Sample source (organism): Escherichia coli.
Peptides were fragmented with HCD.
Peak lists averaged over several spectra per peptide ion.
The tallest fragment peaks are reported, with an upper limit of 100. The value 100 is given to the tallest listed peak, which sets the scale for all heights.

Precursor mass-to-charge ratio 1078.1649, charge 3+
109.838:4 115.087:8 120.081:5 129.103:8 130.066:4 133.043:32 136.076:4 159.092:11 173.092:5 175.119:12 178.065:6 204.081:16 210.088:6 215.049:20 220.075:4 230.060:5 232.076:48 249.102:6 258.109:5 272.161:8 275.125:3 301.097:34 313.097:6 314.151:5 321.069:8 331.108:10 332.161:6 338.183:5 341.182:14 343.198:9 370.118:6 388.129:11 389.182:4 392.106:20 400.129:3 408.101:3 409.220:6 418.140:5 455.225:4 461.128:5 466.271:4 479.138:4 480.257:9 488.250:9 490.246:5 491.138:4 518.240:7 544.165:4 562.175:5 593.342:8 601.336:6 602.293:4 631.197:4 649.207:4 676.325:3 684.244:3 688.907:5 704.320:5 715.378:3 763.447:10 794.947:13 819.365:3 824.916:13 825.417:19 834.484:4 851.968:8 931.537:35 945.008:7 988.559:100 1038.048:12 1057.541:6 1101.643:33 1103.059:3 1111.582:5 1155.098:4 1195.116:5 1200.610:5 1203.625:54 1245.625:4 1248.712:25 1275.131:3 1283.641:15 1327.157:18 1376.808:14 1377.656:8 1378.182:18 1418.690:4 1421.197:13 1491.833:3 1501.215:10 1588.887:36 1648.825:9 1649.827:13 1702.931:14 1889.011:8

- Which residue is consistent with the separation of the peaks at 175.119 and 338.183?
  A difference of 163.064 is observed; it matches tyrosine (Y), residue mass 163.063.

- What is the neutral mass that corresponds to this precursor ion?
  The value is 3231.473 Da, the product of (m/z − 1.00728) and 3.

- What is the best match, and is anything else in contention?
  AC[Carbamidomethyl]C[Carbamidomethyl]STSC[Carbamidomethyl]PSFWWNPDKFIGPAGLLAAYR
Confidence: secure

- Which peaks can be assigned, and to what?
  175.119 y(1), 338.183 y(2), 409.220 y(3), 480.257 y(4), 593.342 y(5), 763.447 y(7), 834.484 y(8), 931.537 y(9), 466.271 y(9)^2+, 988.559 y(10), 1101.643 y(11), 1248.712 y(12), 1376.808 y(13), 688.907 y(13)^2+, 1491.833 y(14), 1588.887 y(15), 794.947 y(15)^2+, 1702.931 y(16), 851.968 y(16)^2+, 1889.011 y(17), 945.008 y(17)^2+, 1038.048 y(18)^2+, 1111.582 y(19)^2+, 1155.098 y(20)^2+, 1203.625 y(21)^2+, 1283.641 y(22)^2+, 1327.157 y(23)^2+, 1421.197 y(25)^2+, 1501.215 y(26)^2+, 232.076 b(2), 392.106 b(3), 479.138 b(4), 1103.059 y(19)-NH3^2+, 1195.116 y(21)-NH3^2+, 1275.131 y(22)-NH3^2+, 461.128 b(4)-H2O, 562.175 b(5)-H2O, 649.207 b(6)-H2O, 204.081 a(2), 314.151 internal PSF-H2O, 321.069 internal C[Carbamidomethyl]C[Carbamidomethyl], 332.161 internal PSF, 341.182 internal PDK, 408.101 internal C[Carbamidomethyl]C[Carbamidomethyl]S, 455.225 internal NPDK, 488.250 internal PDKF, 518.240 internal PSFW, 601.336 internal PDKFI, 704.320 internal PSFWW, 120.081 imm F, 133.043 imm C(cam), 136.076 imm Y, 159.092 imm W

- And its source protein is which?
  Succinate dehydrogenase iron-sulfur subunit (sdhB, P07014), residues 153 to 180.

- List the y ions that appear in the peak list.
  y1, y2, y3, y4, y5, y7, y8, y9, y10, y11, y12, y13, y14, y15, y16, y17, y18, y19, y20, y21, y22, y23, y25 and y26.

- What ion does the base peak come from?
  m/z 988.559 = y(10); the last 10 residues (GPAGLLAAYR), charge 1+.

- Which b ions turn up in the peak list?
  b2, b3 and b4.